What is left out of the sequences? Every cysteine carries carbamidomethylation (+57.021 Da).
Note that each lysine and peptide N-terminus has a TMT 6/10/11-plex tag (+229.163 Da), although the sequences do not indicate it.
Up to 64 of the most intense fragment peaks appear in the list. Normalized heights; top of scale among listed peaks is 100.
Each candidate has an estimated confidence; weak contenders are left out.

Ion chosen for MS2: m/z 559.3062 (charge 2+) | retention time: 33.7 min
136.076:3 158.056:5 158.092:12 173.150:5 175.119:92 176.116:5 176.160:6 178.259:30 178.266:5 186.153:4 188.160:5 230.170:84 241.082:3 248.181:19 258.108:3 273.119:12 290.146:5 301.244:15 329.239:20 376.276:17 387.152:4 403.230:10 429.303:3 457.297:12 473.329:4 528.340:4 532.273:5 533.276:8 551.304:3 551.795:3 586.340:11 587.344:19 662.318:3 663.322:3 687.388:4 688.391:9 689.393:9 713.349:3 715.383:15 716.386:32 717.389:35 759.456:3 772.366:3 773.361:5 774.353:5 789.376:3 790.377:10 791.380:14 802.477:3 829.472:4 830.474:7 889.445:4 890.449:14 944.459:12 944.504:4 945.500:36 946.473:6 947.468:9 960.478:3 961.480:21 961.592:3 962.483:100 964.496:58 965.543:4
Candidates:
* VQEELDR | 65%
* VQEEIDR | 30%
Leucine and isoleucine cannot be told apart here.
Neutral mass: 1116.598 Da
Explained peaks for the first candidate: 158.092 [y1-17] | 175.119 [y1] | 230.170 [whole tag] | 273.119 [y2-17] | 290.146 [y2] | 301.244 [a1] | 329.239 [b1] | 387.152 [QEE internal] | 403.230 [y3] | 429.303 [a2] | 457.297 [b2] | 532.273 [y4] | 586.340 [b3] | 687.388 [a4] | 715.383 [b4] | 789.376 [y6]

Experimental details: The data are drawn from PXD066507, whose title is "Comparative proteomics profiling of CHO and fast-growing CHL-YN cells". Organism(s): Cricetulus griseus. Cleavage enzyme: trypsin. How were the spectra acquired? On Orbitrap Fusion Lumos, using HCD.